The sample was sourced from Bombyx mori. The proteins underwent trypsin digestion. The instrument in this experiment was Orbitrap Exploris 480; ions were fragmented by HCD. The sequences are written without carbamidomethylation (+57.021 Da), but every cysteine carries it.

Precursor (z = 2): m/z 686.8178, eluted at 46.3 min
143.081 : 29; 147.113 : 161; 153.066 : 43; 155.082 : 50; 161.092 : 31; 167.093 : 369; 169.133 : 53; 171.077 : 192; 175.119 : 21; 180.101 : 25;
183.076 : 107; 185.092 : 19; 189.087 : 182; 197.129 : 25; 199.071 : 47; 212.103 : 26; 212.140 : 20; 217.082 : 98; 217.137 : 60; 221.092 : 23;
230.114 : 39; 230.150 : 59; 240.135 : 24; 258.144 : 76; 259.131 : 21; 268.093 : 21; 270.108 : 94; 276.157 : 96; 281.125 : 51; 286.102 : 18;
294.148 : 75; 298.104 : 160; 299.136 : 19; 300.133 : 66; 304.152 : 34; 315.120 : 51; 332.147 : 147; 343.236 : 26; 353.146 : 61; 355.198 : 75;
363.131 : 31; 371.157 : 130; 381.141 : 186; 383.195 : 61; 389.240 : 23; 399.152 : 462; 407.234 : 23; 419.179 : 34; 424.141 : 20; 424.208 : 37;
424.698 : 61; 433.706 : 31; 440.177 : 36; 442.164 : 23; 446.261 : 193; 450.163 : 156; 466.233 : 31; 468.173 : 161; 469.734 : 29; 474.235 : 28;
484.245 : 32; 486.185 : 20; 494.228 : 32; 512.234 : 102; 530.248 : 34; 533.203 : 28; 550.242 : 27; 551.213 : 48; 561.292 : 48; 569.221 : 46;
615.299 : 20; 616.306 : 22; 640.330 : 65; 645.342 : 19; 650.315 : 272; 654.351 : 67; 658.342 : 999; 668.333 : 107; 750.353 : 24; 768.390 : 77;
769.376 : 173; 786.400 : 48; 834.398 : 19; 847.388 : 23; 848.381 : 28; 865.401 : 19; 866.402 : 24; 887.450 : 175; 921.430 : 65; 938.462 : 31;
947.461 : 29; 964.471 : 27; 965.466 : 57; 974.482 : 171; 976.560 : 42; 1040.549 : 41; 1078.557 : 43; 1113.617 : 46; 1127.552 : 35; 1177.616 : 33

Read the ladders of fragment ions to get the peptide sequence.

Neutral mass 1371.621 Da (precursor m/z 686.8178, 2+).

y ladder from the C-terminus, baseline water + proton = 19.018:
y1 147.113: +128.095 = K
y2 276.157: +129.044 = E
y3 389.240: +113.083 = L/I
y4 446.261: +57.021 = G
y5 561.292: +115.031 = D
y6 658.342: +97.050 = P
y7 786.400: +128.058 = Q
y8 887.450: +101.050 = T
y9 974.482: +87.032 = S
MH+ minus the last y ion: 398.15 = a gap (residues unknown)

b series read N-terminus first; origin at a proton (1.007):
b? 183.076: +182.069 = a gap (residues unknown)
b? 298.104: +115.028 = D
b? 399.152: +101.048 = T
b? 486.185: +87.033 = S

Result: (182.069 Da)DTSTQPDGLEK, incomplete where a mass is shown. Read L as L or I.

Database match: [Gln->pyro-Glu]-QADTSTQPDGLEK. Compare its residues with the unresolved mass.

[Gln->pyro-Glu]-QA weighs 182.069, for the gap of 182.069.
Calculated mass 1371.615 Da; observed 1371.621 Da.

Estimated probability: 0.99
Fragment matches: 658.342 is y6 | 399.152 is b4 | 446.261 is y4 | 171.077 is int(TS-H2O) | 381.141 is b4-H2O | 189.087 is int(TS) | 887.450 is y8 | 769.376 is y7-NH3 | 974.482 is y9 | 147.113 is y1 | 468.173 is b5-H2O | 298.104 is b3 | 371.157 is a4 | 183.076 is b2 | 512.234 is int(PDGLE) | 217.082 is int(DT) | 276.157 is y2 | 270.108 is a3 | 768.390 is y7-H2O | 258.144 is y2-H2O | 640.330 is y6-H2O | 383.195 is int(PDGL) | 155.082 is a2 | 786.400 is y7 | 561.292 is y5 | 199.071 is int(DT-H2O) | 569.221 is b6-H2O | 230.114 is int(TQ) | 161.092 is int(TS-CO) | 212.103 is int(TQ-H2O) | 389.240 is y3 | 259.131 is y2-NH3 | 486.185 is b5